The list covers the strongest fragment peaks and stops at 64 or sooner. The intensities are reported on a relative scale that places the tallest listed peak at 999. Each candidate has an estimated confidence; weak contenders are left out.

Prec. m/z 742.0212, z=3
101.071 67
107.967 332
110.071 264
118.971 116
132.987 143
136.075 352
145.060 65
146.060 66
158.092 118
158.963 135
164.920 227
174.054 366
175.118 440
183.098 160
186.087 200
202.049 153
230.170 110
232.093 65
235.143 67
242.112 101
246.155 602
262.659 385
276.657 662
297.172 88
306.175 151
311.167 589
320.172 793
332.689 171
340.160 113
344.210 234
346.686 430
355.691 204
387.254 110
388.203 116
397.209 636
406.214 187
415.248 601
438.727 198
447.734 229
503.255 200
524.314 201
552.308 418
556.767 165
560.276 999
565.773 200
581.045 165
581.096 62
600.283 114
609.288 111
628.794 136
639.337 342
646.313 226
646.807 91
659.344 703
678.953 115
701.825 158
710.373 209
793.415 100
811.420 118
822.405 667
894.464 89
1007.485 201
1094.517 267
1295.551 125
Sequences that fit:
1) [+229.1629]-NAHSATTW[+31.9898]SGQYVGGAEAR, very likely, 90%
Modified residues: a TMT 6/10/11-plex tag on the N-terminus and dioxidation on W8
Error: -4.0 ppm
Share of listed intensity explained: 77%
Protein match: Streptavidin (P22629)
Position in protein: 109-127
Protein's organism: Streptomyces avidinii
Measured neutral mass: 2223.042 Da
Identified fragments: y1 at 175.118; y2 at 246.155; y5 at 503.255; y6 at 560.276; y7 at 659.344; y8 at 822.405; y10 at 1007.485; y11 at 1094.517; b1 at 344.210; b2 at 415.248; b3 at 552.308; b3++ at 276.657; b4 at 639.337; b4++ at 320.172; b5 at 710.373; b5++ at 355.691; b6 at 811.420; b6++ at 406.214; b8++ at 565.773; b9++ at 609.288; b11++ at 701.825; y1-NH3 at 158.092; y12-NH3 at 1295.551; b4-H2O++ at 311.167; b5-H2O++ at 346.686; b6-H2O at 793.415; b6-H2O++ at 397.209; b7-H2O at 894.464; b7-H2O++ at 447.734; b8-H2O++ at 556.767; b9-H2O++ at 600.283; b10-H2O++ at 628.794; a2 at 387.254; a3 at 524.314; SG internal at 145.060; GQ internal at 186.087; Q immonium at 101.071; H immonium at 110.071; Y immonium at 136.075; whole tag at 230.170

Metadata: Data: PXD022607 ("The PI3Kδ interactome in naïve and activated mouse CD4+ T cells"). Source organism: Mus musculus. Sample details: material: CD4+ T cell blasts; extract: streptavidin affinity purification; mixed: p110δ-AviTag vs control pull-down, unstimulated vs TCR-stimulated. Digest: trypsin. Fragmentation was carried out by HCD, with Q Exactive Plus as the instrument.